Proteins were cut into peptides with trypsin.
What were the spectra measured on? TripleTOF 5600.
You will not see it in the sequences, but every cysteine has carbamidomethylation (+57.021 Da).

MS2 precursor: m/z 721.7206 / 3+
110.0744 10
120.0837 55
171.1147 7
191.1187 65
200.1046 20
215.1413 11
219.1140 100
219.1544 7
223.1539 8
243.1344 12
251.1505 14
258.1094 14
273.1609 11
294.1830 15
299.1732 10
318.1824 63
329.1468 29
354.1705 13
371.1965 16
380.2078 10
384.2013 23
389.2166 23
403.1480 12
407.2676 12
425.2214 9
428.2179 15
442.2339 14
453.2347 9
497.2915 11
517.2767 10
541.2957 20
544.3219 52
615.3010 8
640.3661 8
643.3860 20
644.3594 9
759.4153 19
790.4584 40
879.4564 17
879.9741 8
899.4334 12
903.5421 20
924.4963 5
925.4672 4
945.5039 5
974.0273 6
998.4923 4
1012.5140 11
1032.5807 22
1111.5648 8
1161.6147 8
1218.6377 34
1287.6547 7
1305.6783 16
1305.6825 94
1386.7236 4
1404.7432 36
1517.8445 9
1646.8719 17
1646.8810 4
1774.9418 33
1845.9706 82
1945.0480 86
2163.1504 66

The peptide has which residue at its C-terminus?
K = lysine.

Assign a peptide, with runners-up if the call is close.
AFVAQELVSGEEIFVHLFK
Estimated probability: 99%
Next best: none close

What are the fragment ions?
219.11 → b2
1305.68 → y11
1945.05 → y17
1845.97 → y16
2163.15 → precursor
191.12 → a2
318.18 → b3
120.08 → imm F
544.32 → y4
790.46 → y6
1404.74 → y12
1218.64 → y10
1774.94 → y15
329.15 → int AQE
384.20 → int FVH
389.22 → b4
1032.58 → y8
903.54 → y7
200.10 → int AQ
643.39 → y5
759.42 → b7
879.46 → y15-NH3++
294.18 → y2
258.11 → int QE
251.15 → int HL
403.15 → int SGEE
407.27 → y3
243.13 → int EL
299.17 → int VAQ
517.28 → b5
1517.84 → y13
1161.61 → y9
223.15 → int HL-CO
1287.65 → y11-H2O
171.11 → int VA
945.50 → b9
1386.72 → y12-H2O
1646.88 → y14

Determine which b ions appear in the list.
b2, b3, b4, b5, b7 and b9.

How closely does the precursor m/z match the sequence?
A theoretical m/z of 721.7210 puts the error at -0.6 ppm.

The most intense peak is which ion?
m/z 219.1140 is b2: the first 2 residues (AF), charge 1+.